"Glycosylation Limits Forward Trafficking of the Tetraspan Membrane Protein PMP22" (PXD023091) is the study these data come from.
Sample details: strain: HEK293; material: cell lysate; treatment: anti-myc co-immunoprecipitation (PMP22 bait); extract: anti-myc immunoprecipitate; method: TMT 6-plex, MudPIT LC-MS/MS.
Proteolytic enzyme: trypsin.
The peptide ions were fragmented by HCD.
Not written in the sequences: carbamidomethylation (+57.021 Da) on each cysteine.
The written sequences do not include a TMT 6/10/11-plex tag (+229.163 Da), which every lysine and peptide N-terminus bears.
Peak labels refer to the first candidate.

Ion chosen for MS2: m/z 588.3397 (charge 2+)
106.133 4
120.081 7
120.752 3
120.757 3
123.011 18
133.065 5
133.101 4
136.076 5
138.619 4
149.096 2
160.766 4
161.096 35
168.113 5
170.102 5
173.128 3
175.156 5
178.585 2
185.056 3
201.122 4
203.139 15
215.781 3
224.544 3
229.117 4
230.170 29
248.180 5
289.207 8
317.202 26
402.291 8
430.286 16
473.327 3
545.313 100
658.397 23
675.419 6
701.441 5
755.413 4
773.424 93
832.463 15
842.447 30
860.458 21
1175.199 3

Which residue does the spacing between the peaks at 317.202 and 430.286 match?
The gap comes to 113.084. The residue that fits is leucine or isoleucine (L/I), residue mass 113.084.

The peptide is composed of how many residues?
Peptide length = 9 residues.

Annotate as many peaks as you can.
203.139 is y2 | 317.202 is b1 | 430.286 is b2 | 545.313 is b3 | 658.397 is b4 | 773.424 is b5 | 860.458 is b6 | 755.413 is b5-18 | 842.447 is b6-18 | 289.207 is a1 | 402.291 is a2 | 832.463 is a6 | 173.128 is int. SI-28 | 201.122 is int. SI | 229.117 is int. LD | 230.170 is tag ion

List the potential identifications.
1) SLDLDSIIA [near certain, 99%]

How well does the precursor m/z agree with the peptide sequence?
The m/z calculates to 588.3397, so the error is 0.0 ppm.

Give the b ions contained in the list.
b1, b2, b3, b4, b5 and b6.